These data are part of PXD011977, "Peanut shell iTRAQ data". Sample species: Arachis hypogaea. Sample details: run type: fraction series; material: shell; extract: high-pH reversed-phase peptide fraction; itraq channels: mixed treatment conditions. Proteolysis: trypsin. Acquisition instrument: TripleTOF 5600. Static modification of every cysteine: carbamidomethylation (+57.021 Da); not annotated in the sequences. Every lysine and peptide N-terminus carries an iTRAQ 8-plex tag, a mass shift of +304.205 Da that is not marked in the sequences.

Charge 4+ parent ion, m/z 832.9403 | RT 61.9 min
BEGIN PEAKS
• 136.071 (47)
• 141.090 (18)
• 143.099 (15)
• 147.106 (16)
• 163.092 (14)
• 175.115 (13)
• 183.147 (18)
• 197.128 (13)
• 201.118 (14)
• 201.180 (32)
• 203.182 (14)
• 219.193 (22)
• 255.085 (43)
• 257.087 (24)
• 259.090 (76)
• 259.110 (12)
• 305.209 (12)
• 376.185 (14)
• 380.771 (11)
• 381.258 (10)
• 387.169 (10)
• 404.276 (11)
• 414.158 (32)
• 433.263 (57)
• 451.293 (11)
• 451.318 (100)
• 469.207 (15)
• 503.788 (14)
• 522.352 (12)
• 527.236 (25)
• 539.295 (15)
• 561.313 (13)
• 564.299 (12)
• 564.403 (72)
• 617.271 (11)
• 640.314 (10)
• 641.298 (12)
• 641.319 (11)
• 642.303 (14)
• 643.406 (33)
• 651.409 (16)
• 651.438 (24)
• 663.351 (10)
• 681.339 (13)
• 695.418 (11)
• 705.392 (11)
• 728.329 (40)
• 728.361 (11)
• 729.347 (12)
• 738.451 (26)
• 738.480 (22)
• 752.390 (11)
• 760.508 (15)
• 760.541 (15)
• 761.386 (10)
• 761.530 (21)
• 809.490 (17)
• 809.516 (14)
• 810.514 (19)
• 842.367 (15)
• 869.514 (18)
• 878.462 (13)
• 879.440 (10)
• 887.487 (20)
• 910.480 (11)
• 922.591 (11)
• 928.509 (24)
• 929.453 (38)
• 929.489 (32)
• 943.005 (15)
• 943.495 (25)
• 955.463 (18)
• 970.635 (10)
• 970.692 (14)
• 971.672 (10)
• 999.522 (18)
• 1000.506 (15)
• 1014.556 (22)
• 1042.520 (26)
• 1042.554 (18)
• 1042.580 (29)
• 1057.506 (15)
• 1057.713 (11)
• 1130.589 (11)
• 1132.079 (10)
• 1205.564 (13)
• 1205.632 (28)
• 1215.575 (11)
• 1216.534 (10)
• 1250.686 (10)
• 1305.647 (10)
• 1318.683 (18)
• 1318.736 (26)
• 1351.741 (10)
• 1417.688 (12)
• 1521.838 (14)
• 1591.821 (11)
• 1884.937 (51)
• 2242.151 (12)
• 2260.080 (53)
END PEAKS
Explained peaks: 376.185: internal LFD; 433.263: b1; 451.318: y1; 503.788: b6++; 564.403: y2; 643.406: b3; 651.438: y3; 738.480: y4; 809.490: y5; 869.514: b5; 878.462: b13++; 922.591: y6; 999.522: b15++; 1250.686: b8; 1351.741: b9; 1884.937: b14; 2260.080: b17
Best hit: QPIPEHLMTSTSEELFDFIASSLK [almost certain, 99%]
Mods: only the fixed ones; Calculated mass: 3327.7522 Da; Bond coverage: 16 of 23; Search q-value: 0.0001; Observed mass: 3327.732 Da; Residues whose order the peaks leave open: P2-I3, P4-E5, L7-M8, S10-E13, F16-D17